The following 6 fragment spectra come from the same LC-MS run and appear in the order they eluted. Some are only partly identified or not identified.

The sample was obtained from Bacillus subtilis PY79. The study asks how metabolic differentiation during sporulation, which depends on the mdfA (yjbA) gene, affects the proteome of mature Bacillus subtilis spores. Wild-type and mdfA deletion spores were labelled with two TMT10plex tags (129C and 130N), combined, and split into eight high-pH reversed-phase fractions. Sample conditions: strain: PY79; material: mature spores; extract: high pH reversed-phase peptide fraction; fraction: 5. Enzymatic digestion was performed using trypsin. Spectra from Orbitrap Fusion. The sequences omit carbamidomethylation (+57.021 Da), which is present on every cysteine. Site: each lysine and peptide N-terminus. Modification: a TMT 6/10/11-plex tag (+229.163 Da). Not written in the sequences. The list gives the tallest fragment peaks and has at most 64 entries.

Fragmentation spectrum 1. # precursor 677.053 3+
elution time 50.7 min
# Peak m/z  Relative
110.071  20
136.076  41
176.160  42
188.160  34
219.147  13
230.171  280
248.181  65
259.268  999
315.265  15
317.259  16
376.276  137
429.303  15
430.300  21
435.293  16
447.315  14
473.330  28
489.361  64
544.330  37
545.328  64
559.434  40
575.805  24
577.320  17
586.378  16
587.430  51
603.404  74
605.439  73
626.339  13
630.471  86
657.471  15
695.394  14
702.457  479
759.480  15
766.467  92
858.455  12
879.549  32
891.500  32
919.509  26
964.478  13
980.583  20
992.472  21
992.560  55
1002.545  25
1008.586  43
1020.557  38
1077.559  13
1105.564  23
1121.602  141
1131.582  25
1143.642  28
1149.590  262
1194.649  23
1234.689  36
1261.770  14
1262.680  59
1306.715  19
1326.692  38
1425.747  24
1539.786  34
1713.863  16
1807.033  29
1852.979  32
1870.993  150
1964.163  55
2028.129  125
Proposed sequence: KN(deam)GCTEIYNLK with an M+1 precursor
ID confidence: 0.90
Alternatives: n/a
Calculated monoisotopic mass: 2027.1330 Da
Observed mass: 2028.137 Da (M+1 peak)
Order not shown by the fragments: none
What each peak is:
y1 376.276
y2 489.361
y3 603.404
y4 766.467
y5 879.549
y6 1008.586
y9 1326.692
b1 587.430
b2 702.457
b3 759.480
b4 919.509
b5 1020.557
b6 1149.590
b7 1262.680
b8 1425.747
b9 1539.786
y3-17 586.378
y8-18^2 626.339
b5-18 1002.545
b6-18 1131.582
a1 559.434
a5 992.560
a6 1121.602
a7 1234.689
immonium Y 136.076
tag ion 230.171

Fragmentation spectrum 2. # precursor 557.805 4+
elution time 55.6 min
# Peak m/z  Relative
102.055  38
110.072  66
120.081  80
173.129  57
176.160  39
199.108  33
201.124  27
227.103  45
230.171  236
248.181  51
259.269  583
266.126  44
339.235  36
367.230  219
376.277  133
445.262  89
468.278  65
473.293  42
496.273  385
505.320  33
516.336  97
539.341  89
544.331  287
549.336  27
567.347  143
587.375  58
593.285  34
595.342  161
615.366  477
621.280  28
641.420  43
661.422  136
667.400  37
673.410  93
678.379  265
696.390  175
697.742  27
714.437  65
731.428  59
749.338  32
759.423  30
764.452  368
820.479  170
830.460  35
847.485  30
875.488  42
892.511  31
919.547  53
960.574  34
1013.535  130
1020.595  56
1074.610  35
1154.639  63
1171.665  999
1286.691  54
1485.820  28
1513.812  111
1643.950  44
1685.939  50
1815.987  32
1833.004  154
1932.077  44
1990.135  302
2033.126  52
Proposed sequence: TGGVAVPEWAHQPQYK with an M+2 precursor
ID confidence: 0.99
Alternatives: n/a
Calculated monoisotopic mass: 2225.1999 Da
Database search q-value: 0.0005
Observed mass: 2227.191 Da (M+2 peak)
Order not shown by the fragments: T1-G3, P7-E8, W9-H11
What each peak is:
y1 376.277
y2 539.341
y3 667.400
y4 764.452
y5 892.511
y8 1286.691
b3 445.262
b4 544.331
b5 615.366
b6 714.437
y5-17 875.488
a4 516.336
a5 587.375
PEWAH internal 621.280
PEWAHQ internal 749.338
immonium E 102.055
immonium H 110.072
tag ion 230.171

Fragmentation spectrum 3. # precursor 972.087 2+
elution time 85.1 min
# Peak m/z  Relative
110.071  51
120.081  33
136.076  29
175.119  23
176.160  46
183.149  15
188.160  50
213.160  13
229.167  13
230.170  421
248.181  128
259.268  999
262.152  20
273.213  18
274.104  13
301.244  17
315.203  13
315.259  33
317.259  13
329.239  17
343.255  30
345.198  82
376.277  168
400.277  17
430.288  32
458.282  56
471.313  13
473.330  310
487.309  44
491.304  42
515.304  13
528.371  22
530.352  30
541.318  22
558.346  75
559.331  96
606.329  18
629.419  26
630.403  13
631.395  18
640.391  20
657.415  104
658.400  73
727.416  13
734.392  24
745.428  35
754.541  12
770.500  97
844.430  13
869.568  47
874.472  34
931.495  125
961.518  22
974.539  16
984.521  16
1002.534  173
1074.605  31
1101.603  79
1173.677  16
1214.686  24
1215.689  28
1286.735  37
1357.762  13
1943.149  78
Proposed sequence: LGSAVIVLGAVQN(deam)DK
ID confidence: 0.95
Alternatives: n/a
Calculated monoisotopic mass: 1942.1505 Da
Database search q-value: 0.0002
Observed mass: 1942.159 Da
Order not shown by the fragments: G9-V11
What each peak is:
y1 376.277
y2 491.304
y3 606.329
y4 734.392
y7 961.518
y8 1074.605
y9 1173.677
b1 343.255
b2 400.277
b3 487.309
b4 558.346
b5 657.415
b6 770.500
b7 869.568
a1 315.259
a4 530.352
a5 629.419
tag ion 230.170

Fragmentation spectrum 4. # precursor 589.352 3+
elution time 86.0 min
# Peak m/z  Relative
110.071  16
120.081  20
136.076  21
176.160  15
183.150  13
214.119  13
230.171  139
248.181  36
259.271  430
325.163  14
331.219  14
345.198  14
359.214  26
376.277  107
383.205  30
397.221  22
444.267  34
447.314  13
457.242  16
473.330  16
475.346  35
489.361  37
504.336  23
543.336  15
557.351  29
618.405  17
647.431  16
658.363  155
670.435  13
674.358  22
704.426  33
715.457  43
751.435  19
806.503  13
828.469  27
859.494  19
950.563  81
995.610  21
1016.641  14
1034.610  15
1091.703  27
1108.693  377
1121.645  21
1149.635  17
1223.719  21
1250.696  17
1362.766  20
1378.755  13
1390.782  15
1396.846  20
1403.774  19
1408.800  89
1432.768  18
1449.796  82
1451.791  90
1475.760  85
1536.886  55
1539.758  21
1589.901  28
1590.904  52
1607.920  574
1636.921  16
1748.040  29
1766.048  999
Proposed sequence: unknown
Observed mass: 1765.034 Da

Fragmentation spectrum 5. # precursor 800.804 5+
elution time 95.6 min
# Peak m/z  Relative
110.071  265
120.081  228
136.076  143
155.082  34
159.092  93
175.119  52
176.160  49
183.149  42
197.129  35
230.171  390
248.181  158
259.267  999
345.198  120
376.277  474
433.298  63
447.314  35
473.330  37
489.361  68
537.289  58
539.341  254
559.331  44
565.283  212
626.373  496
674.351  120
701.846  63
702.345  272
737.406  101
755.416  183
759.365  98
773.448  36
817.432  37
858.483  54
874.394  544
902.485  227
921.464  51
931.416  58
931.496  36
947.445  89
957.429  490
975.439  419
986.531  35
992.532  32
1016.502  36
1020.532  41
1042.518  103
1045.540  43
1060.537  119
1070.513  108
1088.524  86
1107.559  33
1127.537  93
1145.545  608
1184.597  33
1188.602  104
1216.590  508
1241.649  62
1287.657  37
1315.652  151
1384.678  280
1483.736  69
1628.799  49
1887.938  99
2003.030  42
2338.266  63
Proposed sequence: N(deam)GYHGDTIGAVSVGSIELFHHVYGPLM(ox)FESYK
ID confidence: 0.95
Alternatives: n/a
Calculated monoisotopic mass: 3998.9919 Da
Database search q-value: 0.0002
Observed mass: 3998.984 Da
Order not shown by the fragments: G2-Y3, V13-E17, L18-M27
What each peak is:
y1 376.277
y2 539.341
y3 626.373
y4 755.416
y5 902.485
b1 345.198
b3 565.283
b4 702.345
b5 759.365
b6 874.394
b7 975.439
b8 1088.524
b9 1145.545
b10 1216.590
b11 1315.652
b12^2 701.846
b17 1887.938
y4-18 737.406
y8-18 1241.649
b7-18 957.429
b8-18 1070.513
b9-18 1127.537
b12-18 1384.678
b13-18 1483.736
a3 537.289
a4 674.351
a7 947.445
a11 1287.657
GP internal 155.082
immonium H 110.071
immonium F 120.081
immonium Y 136.076
tag ion 230.171

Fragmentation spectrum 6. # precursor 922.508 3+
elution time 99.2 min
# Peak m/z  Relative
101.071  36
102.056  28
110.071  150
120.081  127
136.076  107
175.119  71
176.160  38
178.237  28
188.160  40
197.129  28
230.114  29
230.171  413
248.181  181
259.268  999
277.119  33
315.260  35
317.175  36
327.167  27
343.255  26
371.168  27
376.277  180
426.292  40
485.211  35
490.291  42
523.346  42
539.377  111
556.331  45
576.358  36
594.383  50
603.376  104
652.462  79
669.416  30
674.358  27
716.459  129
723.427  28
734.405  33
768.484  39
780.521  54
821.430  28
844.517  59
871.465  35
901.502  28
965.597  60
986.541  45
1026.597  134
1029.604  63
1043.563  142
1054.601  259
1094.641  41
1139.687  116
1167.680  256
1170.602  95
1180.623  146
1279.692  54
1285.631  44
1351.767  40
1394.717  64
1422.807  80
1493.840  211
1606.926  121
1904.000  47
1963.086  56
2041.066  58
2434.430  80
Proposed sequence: VENNIGGIRLVQAFGNEAFEK with an M+2 precursor
ID confidence: 0.15
Alternatives: VENNIGGIRLVQ(deam)AFGNEAFEK with an M+1 precursor (confidence 0.15); VEN(deam)NIGGIRLVQAFGNEAFEK with an M+1 precursor (confidence 0.15); VENN(deam)IGGIRLVQAFGNEAFEK with an M+1 precursor (confidence 0.15); other (confidence 0.40)
Observed mass: 2764.502 Da (M+2 peak)
What each peak is (first sequence):
y1 376.277
y4 723.427
y8 1170.602
immonium Q 101.071
immonium E 102.056
immonium F 120.081
tag ion 230.171